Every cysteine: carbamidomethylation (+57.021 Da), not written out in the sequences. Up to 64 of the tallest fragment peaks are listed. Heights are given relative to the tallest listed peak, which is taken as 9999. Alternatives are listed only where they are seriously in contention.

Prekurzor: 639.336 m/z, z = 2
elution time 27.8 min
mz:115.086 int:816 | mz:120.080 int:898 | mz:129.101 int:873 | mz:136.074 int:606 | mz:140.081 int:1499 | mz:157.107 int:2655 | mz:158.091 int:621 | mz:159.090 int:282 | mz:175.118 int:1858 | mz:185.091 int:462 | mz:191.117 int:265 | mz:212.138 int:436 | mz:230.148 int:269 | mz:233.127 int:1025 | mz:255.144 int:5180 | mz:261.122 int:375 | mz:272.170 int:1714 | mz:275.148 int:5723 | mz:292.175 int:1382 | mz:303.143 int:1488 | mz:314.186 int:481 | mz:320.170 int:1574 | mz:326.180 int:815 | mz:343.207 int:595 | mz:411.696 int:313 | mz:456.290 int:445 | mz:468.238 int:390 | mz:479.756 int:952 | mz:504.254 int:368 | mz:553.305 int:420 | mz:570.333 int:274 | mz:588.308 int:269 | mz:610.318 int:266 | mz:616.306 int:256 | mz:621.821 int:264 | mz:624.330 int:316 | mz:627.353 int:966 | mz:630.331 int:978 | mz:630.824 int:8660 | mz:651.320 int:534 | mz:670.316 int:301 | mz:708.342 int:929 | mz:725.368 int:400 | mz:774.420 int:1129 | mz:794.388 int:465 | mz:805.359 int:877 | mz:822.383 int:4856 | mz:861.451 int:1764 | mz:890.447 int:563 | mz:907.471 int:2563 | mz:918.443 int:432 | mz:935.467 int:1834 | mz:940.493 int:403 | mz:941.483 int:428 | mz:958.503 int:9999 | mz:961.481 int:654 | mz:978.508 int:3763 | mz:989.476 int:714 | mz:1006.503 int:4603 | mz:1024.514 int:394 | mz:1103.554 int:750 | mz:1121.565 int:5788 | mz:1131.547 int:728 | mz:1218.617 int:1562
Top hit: RYPSFGNLAPR
Probability: 0.99
Calculated mass: 1276.6677 Da
Cleavages seen: 10 of 10
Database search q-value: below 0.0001
Organism: Flavobacterium johnsoniae
Order taken from the database: none
What each peak is:
120.080 → imm F
136.074 → imm Y
157.107 → y1-H2O
158.091 → y1-NH3
175.118 → y1
185.091 → int PS
233.127 → int YP-CO
255.144 → y2-NH3
261.122 → int YP
272.170 → y2
292.175 → a2
303.143 → b2-NH3
320.170 → b2
326.180 → y3-NH3
343.207 → y3
411.696 → b7^2
456.290 → y4
468.238 → b8^2
479.756 → y9^2
504.254 → b4
553.305 → y5-NH3
570.333 → y5
616.306 → int PSFGNL
627.353 → y6
630.331 → p-H2O^2
630.824 → p-NH3^2
651.320 → b5
708.342 → b6
774.420 → y7
794.388 → a7
805.359 → b7-NH3
822.383 → b7
861.451 → y8
907.471 → a8
918.443 → b8-NH3
935.467 → b8
940.493 → y9-H2O
941.483 → y9-NH3
958.503 → y9
978.508 → a9
989.476 → b9-NH3
1006.503 → b9
1103.554 → b10
1121.565 → y10

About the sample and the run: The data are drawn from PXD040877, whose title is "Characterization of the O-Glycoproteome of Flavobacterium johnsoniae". Sample origin: Flavobacterium johnsoniae UW101. Sample conditions: strain: UW101; material: soluble fraction; extract: SDS-PAGE gel bands, trypsin digest. The digestion used trypsin. Run on Orbitrap Fusion Lumos.